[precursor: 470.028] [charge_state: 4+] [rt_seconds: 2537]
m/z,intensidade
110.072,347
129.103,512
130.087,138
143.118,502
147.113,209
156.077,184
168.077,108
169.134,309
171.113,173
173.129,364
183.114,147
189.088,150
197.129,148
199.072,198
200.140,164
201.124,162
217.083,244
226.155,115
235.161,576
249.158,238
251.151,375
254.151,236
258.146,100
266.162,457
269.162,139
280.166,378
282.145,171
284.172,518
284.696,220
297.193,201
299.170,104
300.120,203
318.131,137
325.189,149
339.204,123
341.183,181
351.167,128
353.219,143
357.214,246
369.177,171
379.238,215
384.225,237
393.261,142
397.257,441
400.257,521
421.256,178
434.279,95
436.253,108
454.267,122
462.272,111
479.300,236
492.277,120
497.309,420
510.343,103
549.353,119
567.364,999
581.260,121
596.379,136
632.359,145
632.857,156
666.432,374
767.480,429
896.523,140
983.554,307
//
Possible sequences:
1) AKSLPVQGLSETVGILHK | near certain
Matched intensity: 71%
Source protein: GRAM domain-containing protein 2B (GRAMD2B, Q96HH9)
Species: Homo sapiens
Observed mass: 1876.083 Da
Identified fragments: 110.072 immonium H, 129.103 y1-H2O, 130.087 y1-NH3, 143.118 internal GL-CO, 147.113 y1, 169.134 internal PV-CO, 171.113 internal GL, 173.129 internal SL-CO, 183.114 b2-NH3, 189.088 internal SE-CO, 197.129 internal PV, 199.072 internal SE-H2O, 200.140 b2, 201.124 internal SL, 217.083 internal SE, 249.158 b5++, 251.151 internal LH, 258.146 internal GLS, 266.162 y2-H2O, 269.162 b3-H2O, 284.172 y2, 299.170 internal QGL, 300.120 internal SET-H2O, 318.131 internal SET, 325.189 internal PVQ, 397.257 y3, 400.257 b4, 421.256 internal GILH, 479.300 b5-H2O, 492.277 y9++, 497.309 b5, 510.343 y4, 567.364 y5, 596.379 b6, 632.359 y12-H2O++, 632.857 y12-NH3++, 666.432 y6, 767.480 y7, 896.523 y8, 983.554 y9

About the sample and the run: Sampled organism(s): Homo sapiens. Protein cleavage by trypsin. How were the ions fragmented? By HCD.